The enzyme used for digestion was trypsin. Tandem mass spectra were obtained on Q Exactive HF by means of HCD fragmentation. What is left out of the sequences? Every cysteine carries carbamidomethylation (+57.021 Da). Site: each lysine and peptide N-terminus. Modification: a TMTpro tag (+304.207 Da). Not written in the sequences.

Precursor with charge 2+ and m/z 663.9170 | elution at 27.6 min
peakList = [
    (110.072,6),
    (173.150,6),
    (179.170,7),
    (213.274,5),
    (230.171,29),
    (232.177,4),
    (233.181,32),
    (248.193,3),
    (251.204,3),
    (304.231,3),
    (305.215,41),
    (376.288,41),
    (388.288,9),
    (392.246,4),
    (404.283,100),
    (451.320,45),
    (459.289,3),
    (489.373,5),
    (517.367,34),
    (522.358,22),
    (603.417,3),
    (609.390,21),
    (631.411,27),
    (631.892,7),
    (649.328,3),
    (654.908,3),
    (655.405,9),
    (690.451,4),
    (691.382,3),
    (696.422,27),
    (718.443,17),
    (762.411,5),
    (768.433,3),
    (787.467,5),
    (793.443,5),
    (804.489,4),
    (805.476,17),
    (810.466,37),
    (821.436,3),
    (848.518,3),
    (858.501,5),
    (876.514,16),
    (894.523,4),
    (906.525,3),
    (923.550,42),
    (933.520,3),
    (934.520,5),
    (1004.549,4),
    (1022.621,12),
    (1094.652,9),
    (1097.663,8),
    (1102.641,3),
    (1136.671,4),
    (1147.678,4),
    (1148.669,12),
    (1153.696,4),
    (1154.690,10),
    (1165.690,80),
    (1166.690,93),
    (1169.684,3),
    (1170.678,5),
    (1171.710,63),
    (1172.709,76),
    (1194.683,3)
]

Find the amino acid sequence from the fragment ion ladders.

Precursor at m/z 663.9170 and 2+, hence neutral mass 1325.819 Da.

y ions in order from the C-terminus, measured from water plus a proton (19.018):
y1 451.320: +432.302 = K(+304.21)
y2 522.358: +71.038 = A
y3 609.390: +87.032 = S
y4 696.422: +87.032 = S
y5 810.466: +114.044 = N
y6 923.550: +113.084 = L/I
Remainder from the last y ion to MH+: 403.28 = V with the terminal +304.21

b ladder, starting at 1.007 for a proton, read from the N-terminus:
b1 404.283: +403.276 = V with the terminal +304.21
b2 517.367: +113.084 = L/I
b3 631.411: +114.044 = N
b4 718.443: +87.032 = S
b5 805.476: +87.033 = S
b6 876.514: +71.038 = A
From the last b ion up to MH+ less water: 432.30 = K(+304.21)

Sequence matched: VINSSAK (theoretical mass 1325.816 Da). The masses do not tell L from I, so that choice is not read from the ladders.

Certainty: fairly high
Other candidates: VLNSSAK (very low)
Peaks accounted for (first sequence): cleaved tag at 305.22, a_1 at 376.29, b_1 at 404.28, y_1 at 451.32, a_2 at 489.37, b_2 at 517.37, y_2 at 522.36, a_3 at 603.42, y_3 at 609.39, b_3 at 631.41, precursor-H2O++ at 654.91, precursor-NH3++ at 655.41, a_4 at 690.45, y_4 at 696.42, b_4 at 718.44, b_5-H2O at 787.47, y_5-NH3 at 793.44, b_5 at 805.48, y_5 at 810.47, a_6 at 848.52, b_6-H2O at 858.50, b_6 at 876.51, y_6-NH3 at 906.53, y_6 at 923.55